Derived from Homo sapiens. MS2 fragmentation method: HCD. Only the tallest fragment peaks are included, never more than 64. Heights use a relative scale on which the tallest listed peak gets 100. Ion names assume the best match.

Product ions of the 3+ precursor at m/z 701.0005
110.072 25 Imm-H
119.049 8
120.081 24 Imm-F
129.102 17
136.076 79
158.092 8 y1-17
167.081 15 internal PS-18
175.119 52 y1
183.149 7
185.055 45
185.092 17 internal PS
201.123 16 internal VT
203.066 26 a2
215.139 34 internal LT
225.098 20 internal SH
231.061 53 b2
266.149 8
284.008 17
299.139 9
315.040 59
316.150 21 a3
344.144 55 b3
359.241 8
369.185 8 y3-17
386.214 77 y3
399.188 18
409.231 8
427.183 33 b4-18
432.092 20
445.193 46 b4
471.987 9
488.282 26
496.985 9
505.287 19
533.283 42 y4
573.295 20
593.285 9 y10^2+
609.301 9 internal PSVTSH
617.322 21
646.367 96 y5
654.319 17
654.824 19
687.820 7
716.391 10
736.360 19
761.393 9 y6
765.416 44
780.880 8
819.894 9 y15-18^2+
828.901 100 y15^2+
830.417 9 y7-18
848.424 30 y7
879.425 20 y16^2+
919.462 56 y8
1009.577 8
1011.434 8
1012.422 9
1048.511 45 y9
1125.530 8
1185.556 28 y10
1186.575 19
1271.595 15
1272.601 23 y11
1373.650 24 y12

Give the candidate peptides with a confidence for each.
- DDLTPSVTSHEASDLFPNR 99%

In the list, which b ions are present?
b2, b3 and b4.

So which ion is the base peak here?
It is y15^2+ at m/z 828.901: the last 15 residues (PSVTSHEASDLFPNR), charge 2+.